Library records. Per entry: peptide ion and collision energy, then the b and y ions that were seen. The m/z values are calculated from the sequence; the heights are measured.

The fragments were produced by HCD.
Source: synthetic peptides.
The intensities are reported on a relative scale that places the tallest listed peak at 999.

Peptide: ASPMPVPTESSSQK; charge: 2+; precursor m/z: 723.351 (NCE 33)
147.113: 20 y1 | 159.076: 20 b2 | 256.129: 110 b3 | 362.203: 20 y3 | 387.170: 50 b4 | 432.209: 250 y8^2+ | 449.235: 30 y4 | 481.743: 20 y9^2+
530.269: 120 y10^2+ | 536.267: 70 y5 | 583.291: 20 b6 | 595.790: 50 y11^2+ | 644.316: 60 y12^2+ | 665.310: 30 y6 | 766.358: 30 y7 | 863.411: 969 y8
962.479: 70 y9 | 1059.532: 999 y10 | 1190.572: 50 y11 | 1287.625: 30 y12

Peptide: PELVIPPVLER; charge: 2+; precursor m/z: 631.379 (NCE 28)
175.119: 40 y1 | 227.103: 300 b2 | 340.187: 360 b3 | 355.713: 40 y6^2+ | 412.255: 10 y7^2+ | 439.255: 370 b4 | 516.314: 50 y4 | 552.339: 130 b5
613.367: 40 y5 | 710.420: 999 y6 | 823.504: 330 y7 | 922.572: 190 y8 | 1035.656: 200 y9 | 1164.699: 40 y10

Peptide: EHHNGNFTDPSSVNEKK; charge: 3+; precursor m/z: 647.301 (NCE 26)
147.113: 29 y1 | 267.109: 171 b2 | 275.208: 57 y2 | 345.141: 29 b6^2+ | 404.168: 57 b3 | 418.675: 143 b7^2+ | 444.743: 999 y8^2+ | 469.199: 114 b8^2+
502.256: 114 y9^2+ | 518.211: 200 b4 | 518.293: 29 y4 | 526.713: 428 b9^2+ | 552.780: 57 y10^2+ | 575.232: 29 b5 | 689.275: 57 b6 | 704.394: 86 y6
768.868: 86 y14^2+ | 791.426: 86 y7 | 836.343: 57 b7 | 837.398: 400 y15^2+ | 888.479: 599 y8 | 1003.505: 200 y9 | 1052.418: 257 b9 | 1104.553: 86 y10